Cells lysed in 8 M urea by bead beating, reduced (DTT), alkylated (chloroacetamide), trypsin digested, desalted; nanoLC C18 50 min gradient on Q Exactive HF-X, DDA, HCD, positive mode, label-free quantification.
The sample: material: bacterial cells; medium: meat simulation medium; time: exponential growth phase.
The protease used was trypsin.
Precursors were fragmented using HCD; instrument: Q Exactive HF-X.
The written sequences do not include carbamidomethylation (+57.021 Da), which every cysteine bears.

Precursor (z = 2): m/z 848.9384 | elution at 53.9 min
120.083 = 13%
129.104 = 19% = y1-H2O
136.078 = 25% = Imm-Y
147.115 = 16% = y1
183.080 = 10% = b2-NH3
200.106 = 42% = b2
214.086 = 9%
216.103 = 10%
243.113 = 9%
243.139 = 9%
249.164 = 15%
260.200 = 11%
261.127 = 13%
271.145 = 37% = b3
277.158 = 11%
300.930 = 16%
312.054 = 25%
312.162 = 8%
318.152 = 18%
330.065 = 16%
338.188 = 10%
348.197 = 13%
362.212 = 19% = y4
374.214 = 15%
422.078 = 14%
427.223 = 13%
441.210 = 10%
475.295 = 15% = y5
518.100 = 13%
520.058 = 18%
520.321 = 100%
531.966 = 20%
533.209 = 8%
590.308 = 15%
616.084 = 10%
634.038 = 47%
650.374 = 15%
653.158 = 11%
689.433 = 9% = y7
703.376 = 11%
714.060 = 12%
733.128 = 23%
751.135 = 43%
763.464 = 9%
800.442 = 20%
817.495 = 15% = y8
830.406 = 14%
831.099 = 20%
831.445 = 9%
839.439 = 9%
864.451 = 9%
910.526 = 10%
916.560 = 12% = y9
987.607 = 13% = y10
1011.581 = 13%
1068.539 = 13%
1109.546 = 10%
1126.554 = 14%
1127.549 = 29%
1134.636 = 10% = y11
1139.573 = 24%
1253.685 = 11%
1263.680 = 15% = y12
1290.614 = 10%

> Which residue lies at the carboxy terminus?
Lysine, K.

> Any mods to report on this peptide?
Affirmative: oxidation on M6.

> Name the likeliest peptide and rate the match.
{"AQAYEM(ox)AVQTIIGSAK": 0.90}